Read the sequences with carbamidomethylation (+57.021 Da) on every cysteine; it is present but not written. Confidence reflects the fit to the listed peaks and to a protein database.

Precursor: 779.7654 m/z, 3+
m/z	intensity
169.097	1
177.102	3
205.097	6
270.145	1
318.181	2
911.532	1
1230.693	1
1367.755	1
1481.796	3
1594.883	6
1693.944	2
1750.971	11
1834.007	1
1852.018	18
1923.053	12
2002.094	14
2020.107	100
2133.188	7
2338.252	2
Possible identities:
- GFLPATGVLNHYRPVAVSPSVR | high
Modifications: none; Elemental formula: C107H169N31O28; Precursor mass error: -0.4 ppm; Matched intensity: 98%; Bonds covered: 10 of 21; Residues the ladder does not order: G1-F2, G7-V8, Y12-R13, P14-R22
Assigned peaks: 169.097 -> internal PA; 177.102 -> a2; 205.097 -> b2; 270.145 -> internal PAT; 318.181 -> b3; 911.532 -> y9; 1230.693 -> y11; 1367.755 -> y12; 1481.796 -> y13; 1594.883 -> y14; 1750.971 -> y16; 1834.007 -> y17-H2O; 1852.018 -> y17; 1923.053 -> y18; 2002.094 -> y19-H2O; 2020.107 -> y19; 2133.188 -> y20

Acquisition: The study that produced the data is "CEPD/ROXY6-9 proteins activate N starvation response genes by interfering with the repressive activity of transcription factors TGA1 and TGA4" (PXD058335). The sample derives from Arabidopsis thaliana. Sample conditions: strain: Col-0; material: root; treatment: biotin 150 µM, 1 h; extract: streptavidin pull-down of biotinylated proteins. Enzyme used for proteolysis: trypsin. Recorded on Q Exactive HF. Charge deconvolution was applied to those fragments whose charge was readable.